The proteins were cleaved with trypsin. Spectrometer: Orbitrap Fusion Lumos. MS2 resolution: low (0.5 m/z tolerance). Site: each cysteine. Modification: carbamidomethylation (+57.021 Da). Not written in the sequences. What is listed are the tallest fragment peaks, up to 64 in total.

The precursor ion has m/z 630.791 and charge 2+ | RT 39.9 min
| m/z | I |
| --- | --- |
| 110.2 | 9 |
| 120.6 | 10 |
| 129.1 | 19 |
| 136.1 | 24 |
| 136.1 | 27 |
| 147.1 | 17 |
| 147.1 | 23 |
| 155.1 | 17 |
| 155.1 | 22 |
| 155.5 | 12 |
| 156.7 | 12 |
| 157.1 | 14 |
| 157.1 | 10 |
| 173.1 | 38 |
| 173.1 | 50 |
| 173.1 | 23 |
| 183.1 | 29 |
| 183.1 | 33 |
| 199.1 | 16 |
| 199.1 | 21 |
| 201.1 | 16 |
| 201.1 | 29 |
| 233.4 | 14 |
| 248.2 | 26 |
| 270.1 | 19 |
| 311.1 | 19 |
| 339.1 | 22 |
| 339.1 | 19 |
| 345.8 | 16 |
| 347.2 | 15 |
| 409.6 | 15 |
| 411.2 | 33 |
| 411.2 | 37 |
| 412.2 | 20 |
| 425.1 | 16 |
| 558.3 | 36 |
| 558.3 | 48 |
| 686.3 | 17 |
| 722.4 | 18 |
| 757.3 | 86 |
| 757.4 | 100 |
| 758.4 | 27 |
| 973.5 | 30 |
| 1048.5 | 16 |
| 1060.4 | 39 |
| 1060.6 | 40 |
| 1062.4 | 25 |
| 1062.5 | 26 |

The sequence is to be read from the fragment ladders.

The precursor's neutral mass is 1259.567 Da, given m/z 630.791 and charge 2+.

For the y series, read from the C-terminus and start from water plus a proton (19.018):
y1 147.1: +128.1 = K/Q
y2 248.2: +101.1 = T
y3 411.2: +163.0 = Y
y4 558.3: +147.1 = F
y5 686.3: +128.0 = K/Q
y6 757.4: +71.1 = A
y8 973.5: +216.1 = maybe D + T, or E + S; order not shown
y9 1060.6: +87.1 = S
Taking the last y ion from MH+ leaves 200.0 = maybe A + E, or L/I + S, or T + V; order not shown

Reading, N- to C-terminus: {200.0}S{216.1}A(K/Q)FYT(K/Q) (unresolved stretches are given as masses).

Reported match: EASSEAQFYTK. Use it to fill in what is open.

200.0 = EA (calculated 200.080)
216.1 = SE (calculated 216.075)
The whole peptide comes to 1259.567 Da, against 1259.567 measured.

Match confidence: 99%
Peak identities: y1-H2O = 129.1, imm Y = 136.1, y1 = 147.1, a2 = 173.1, b2-H2O = 183.1, b2 = 201.1, y2 = 248.2, b3-H2O = 270.1, a4 = 347.2, y3 = 411.2, y4 = 558.3, y5 = 686.3, y6 = 757.4, y6 iso1 = 758.4, y8 = 973.5, y9 = 1060.6